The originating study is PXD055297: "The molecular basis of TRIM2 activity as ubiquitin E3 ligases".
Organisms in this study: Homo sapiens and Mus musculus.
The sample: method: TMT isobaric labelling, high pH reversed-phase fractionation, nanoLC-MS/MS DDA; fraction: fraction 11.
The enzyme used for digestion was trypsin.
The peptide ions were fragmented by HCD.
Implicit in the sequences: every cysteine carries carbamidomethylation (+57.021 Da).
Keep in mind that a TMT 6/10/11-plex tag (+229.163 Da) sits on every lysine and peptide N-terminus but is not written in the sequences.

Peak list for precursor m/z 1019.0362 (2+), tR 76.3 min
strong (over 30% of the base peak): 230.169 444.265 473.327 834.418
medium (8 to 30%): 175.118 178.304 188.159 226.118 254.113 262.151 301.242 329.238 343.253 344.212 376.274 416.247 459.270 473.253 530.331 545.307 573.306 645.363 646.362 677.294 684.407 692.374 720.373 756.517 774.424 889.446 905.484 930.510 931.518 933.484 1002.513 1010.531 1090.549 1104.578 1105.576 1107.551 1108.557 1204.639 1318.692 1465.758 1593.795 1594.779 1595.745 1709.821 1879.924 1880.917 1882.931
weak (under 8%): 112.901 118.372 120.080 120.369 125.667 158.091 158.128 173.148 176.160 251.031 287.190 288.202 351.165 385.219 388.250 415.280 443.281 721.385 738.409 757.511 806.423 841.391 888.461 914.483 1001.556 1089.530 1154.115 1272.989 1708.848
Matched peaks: whole tag (230.169), b2 (444.265), b5 (834.418), b1 (329.238), b3 (573.306), a1 (301.242), y1 (175.118), b4 (720.373), b6 (933.484), prec-NH3^2 (1010.531), b7-H2O (1002.513), y8 (930.510), b8 (1107.551), y10 (1104.578), y14 (1593.795), y4 (459.270), a3 (545.307), a5 (806.423), y2 (288.202), y1-NH3 (158.091), b8-H2O (1089.530), y3-NH3 (385.219), imm F (120.080)
Potential peptides:
1. VDEFNVSSPQFVGNLR [almost certain]
Modifications: only the fixed ones
Monoisotopic mass: 2036.0530 Da
Precursor error: +2.4 ppm
Matched intensity: 40%
Backbone bonds with an ion: 10 of 15
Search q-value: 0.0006